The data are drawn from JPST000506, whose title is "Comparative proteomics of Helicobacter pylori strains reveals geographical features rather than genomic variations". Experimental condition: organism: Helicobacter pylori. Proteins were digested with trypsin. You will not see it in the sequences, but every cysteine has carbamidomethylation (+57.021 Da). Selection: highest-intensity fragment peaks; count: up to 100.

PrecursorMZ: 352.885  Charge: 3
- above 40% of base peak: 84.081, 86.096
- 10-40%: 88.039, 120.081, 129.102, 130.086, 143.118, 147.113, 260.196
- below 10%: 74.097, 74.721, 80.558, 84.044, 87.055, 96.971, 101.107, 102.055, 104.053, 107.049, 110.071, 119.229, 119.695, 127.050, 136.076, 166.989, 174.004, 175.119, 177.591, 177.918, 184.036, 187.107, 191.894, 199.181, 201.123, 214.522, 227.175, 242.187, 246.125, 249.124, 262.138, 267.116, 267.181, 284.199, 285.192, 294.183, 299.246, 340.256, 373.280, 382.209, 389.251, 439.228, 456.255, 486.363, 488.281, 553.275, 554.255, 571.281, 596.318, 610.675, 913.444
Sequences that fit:
1. KGVNGDLIIK [confident]
Modified residues: none | Elemental formula: C47H85N13O14 | Theoretical neutral mass: 1055.6339 Da | Explained intensity: 71% | Backbone bonds with an ion: 6 of 9 | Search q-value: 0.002 | Neutral mass: 1055.633 Da
Identified fragments: {"imm. L/I": 86.10, "imm. K-NH3": 84.08, "y1-H2O": 129.10, "y1": 147.11, "y2": 260.20, "y1-NH3": 130.09, "imm. D": 88.04, "int LI-CO": 199.18, "imm. N": 87.06, "b3": 285.19, "b6": 571.28, "int LI": 227.18, "y3": 373.28, "b4-NH3": 382.21, "b5-NH3": 439.23, "b6-NH3": 554.26, "y4": 486.36, "b5": 456.26, "y2-H2O": 242.19, "a1": 101.11, "b6-H2O": 553.28, "int LII": 340.26, "b3-H2O": 267.18}